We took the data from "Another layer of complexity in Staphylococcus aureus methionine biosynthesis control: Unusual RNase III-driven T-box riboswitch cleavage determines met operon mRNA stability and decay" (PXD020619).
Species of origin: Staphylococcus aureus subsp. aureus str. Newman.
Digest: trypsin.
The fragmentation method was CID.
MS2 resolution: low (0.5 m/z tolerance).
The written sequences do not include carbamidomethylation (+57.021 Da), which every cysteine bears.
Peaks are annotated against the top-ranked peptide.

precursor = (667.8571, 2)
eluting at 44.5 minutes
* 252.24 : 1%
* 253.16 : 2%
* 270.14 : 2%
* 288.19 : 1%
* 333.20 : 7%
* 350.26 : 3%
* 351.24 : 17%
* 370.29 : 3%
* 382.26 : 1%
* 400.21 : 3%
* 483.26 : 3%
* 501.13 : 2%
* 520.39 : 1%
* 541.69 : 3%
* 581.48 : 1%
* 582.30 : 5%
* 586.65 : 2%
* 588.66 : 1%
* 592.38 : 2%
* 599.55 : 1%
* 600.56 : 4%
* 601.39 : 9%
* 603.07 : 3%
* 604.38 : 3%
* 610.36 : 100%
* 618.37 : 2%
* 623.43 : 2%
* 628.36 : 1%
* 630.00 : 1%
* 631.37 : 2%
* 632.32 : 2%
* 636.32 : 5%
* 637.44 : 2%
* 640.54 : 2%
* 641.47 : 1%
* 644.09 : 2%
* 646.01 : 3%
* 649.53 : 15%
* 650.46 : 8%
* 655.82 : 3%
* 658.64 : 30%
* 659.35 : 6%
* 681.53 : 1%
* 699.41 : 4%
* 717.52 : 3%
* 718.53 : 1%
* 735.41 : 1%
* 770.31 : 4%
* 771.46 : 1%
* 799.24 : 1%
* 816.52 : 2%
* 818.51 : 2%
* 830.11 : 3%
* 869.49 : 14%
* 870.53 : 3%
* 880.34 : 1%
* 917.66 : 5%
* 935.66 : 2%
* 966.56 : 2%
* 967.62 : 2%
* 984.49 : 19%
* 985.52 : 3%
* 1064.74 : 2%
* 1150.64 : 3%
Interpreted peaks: y2+ +R[Label:13C(6)15N(4)]R[Label:13C(6)15N(4)] (351.24), y5+ +AVD (636.32), y10++ (610.36), b2+ +DH (253.16), b3+ +F (400.21), b4+ +T (501.13), b6+ +VV (699.41), b7+ +A (770.31), b8+ +V (869.49), b9+ +D (984.49), b10+ +R[Label:13C(6)15N(4)] (1150.64), y2-H2O+ (333.20), y5-H2O+ (618.37), y6-H2O+ (717.52), y7-H2O+ (816.52), y8-H2O+ (917.66), y10-H2O++ (601.39), b4-H2O+ (483.26), b5-H2O+ (582.30), parent-H2O++ (658.64), y5+ iso1 (637.44), b7+ iso1 (771.46), b8+ iso1 (870.53), b9+ iso1 (985.52)
Candidates, best first:
1. DHFTVVAVDR[Label:13C(6)15N(4)]R[Label:13C(6)15N(4)] - 99%
Elemental formula: C45[13C]12H91N11[15N]8O17; Calculated monoisotopic mass: 1333.7006 Da; Mass error: -0.7 ppm; Protein match: Uncharacterized hydrolase SAV2581 (SAV2581, Q99R57); Location: 44-54; Protein's organism: Staphylococcus aureus; Measured neutral mass: 1333.700 Da